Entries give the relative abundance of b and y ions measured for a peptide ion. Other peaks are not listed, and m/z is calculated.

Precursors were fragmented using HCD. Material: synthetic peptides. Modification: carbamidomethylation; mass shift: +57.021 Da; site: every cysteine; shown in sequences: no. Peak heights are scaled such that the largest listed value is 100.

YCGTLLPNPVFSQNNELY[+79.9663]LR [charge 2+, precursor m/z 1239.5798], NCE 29
175.119 9 y1
288.203 9 y2
324.101 10 b2
482.170 13 b4
531.233 10 y3
595.254 20 b5
644.317 13 y4
708.339 27 b6
780.366 15 y12^2
885.914 34 y14^2
919.434 4 b8
942.456 17 y15^2
1001.445 11 y7
1129.504 4 y8
1216.536 36 y9
1363.604 29 y10
1462.673 4 y11
1559.725 36 y12
1770.821 100 y14

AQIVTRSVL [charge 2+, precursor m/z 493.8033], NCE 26
132.102 5 y1
200.103 79 b2
231.170 1 y2
313.187 17 b3
335.206 1 b6^2
378.722 4 b7^2
394.255 2 y7^2
412.255 2 b4
428.256 1 b8^2
458.285 2 y8^2
474.303 4 y4
575.351 27 y5
669.404 2 b6
674.420 68 y6
756.436 7 b7
787.504 100 y7
855.505 8 b8

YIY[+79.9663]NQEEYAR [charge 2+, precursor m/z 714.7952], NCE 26
175.119 6 y1
246.156 9 y2
277.155 27 b2
409.219 14 y3
520.184 21 b3
538.262 14 y4
576.721 2 y8^2
633.264 19 y9^2
634.227 6 b4
667.305 21 y5
762.286 5 b5
795.363 11 y6
891.328 3 b6
909.406 28 y7
1020.371 3 b7
1152.436 100 y8
1265.520 3 y9

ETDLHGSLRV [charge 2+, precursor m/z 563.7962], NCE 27
118.086 1 y1
231.098 5 b2
274.187 4 y2
334.696 37 y6^2
346.124 25 b3
387.271 4 y3
391.238 36 y7^2
448.751 25 y8^2
459.209 5 b4
474.303 10 y4
499.275 24 y9^2
505.257 41 b9^2
531.325 100 y5
596.267 25 b5
653.289 5 b6
668.384 75 y6
740.321 1 b7
781.468 12 y7
853.405 1 b8
896.495 15 y8

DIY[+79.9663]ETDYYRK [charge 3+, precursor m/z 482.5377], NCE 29
147.113 17 y1
229.118 9 b2
303.214 8 y2
315.174 29 y4^2
372.687 9 y5^2
423.211 23 y6^2
466.277 27 y3
472.148 8 b3
487.733 16 y7^2
609.247 100 y8^2
629.341 32 y4
744.367 18 y5
845.415 25 y6